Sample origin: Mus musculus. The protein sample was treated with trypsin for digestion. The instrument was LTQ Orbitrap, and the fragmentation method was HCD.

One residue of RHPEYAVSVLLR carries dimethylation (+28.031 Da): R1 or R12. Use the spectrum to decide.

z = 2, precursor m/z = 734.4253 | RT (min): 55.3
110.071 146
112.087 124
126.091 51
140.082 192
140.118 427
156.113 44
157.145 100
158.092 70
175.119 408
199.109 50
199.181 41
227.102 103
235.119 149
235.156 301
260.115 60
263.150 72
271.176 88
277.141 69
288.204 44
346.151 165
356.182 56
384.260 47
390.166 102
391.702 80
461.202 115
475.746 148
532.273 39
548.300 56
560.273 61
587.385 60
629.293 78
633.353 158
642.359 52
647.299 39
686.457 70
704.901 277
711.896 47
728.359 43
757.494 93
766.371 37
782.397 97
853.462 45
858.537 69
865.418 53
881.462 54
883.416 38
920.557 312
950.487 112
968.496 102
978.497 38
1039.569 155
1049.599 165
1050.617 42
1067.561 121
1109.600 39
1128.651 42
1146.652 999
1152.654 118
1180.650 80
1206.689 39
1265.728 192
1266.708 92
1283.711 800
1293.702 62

R(+28.03)HPEYAVSVLLR, modified at R1. The ion evidence from y1 at 175.119, y10 at 1146.652 and y11 at 1283.711 matches a modified R1 and not a modification on R12.

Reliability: 90%
Assigned peaks:
1146.652,y10
1283.711,y11
175.119,y1
920.557,y8
1049.599,y9
633.353,y11-H2O(2+)
1039.569,a9
235.119,int HP
475.746,b8-H2O(2+)
110.071,imm. H
112.087,imm. R-NH3
1067.561,b9
1152.654,a10
461.202,int PEYA
950.487,b8-H2O
227.102,int PE
390.166,int PEY
968.496,b8
157.145,a1
782.397,b6
757.494,y7
271.176,y2-NH3
1180.650,b10
391.702,b6(2+)
686.457,y6
158.092,y1-NH3
560.273,int PEYAV
587.385,y5
548.300,b4
881.462,b7
642.359,y11(2+)
199.109,int PE-CO
384.260,y3-NH3
288.204,y2
1128.651,y10-H2O
647.299,int PEYAVS